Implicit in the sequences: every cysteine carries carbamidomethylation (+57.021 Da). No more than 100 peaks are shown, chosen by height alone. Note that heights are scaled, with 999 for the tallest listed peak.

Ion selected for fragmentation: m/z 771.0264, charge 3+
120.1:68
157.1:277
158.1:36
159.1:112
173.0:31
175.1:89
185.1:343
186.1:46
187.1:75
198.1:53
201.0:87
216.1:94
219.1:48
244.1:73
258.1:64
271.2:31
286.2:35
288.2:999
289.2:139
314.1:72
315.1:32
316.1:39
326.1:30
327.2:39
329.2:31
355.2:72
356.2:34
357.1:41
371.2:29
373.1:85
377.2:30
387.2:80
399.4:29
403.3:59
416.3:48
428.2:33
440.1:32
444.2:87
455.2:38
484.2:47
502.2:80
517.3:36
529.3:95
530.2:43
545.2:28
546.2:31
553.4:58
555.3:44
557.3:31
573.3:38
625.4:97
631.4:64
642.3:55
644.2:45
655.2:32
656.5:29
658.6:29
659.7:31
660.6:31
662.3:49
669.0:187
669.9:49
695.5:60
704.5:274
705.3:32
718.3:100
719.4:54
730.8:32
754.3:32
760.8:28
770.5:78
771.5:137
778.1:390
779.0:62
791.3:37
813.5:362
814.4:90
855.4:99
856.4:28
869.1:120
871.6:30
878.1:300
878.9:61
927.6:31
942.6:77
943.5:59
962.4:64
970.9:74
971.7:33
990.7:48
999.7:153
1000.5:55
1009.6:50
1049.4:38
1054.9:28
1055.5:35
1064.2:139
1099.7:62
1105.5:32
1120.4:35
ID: IAEGWEAFASGSYSHSEVDIR
Confidence: 50%
Not ruled out: LAEGWEAFASGSYSHSEVDIR [50%]
Observed mass: 2310.057 Da
Identified fragments, assuming the first: 175.1 is y1 | 288.2 is y2 | 403.3 is y3 | 502.2 is y4 | 631.4 is y5 | 718.3 is y6 | 855.4 is y7 | 1105.5 is y9 | 625.4 is y11^2+ | 669.0 is y12^2+ | 704.5 is y13^2+ | 778.1 is y14^2+ | 813.5 is y15^2+ | 878.1 is y16^2+ | 970.9 is y17^2+ | 999.7 is y18^2+ | 1064.2 is y19^2+ | 185.1 is b2 | 314.1 is b3 | 371.2 is b4 | 557.3 is b5 | 484.2 is y4-18 | 869.1 is y16-18^2+ | 286.2 is a3 | 529.3 is a5 | 157.1 is a2 or y1-18 | 120.1 is imm(F) | 159.1 is imm(W) | 719.4 is y6 isotope | 856.4 is y7 isotope

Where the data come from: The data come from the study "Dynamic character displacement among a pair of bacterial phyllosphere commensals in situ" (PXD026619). Species in the dataset: Rhizobium sp. Leaf68 and Sphingomonas sp. Leaf257. The digestion used trypsin. Instrument = Orbitrap Fusion; fragmentation = HCD. Fragments were measured at unit resolution, so match them within 0.5 m/z.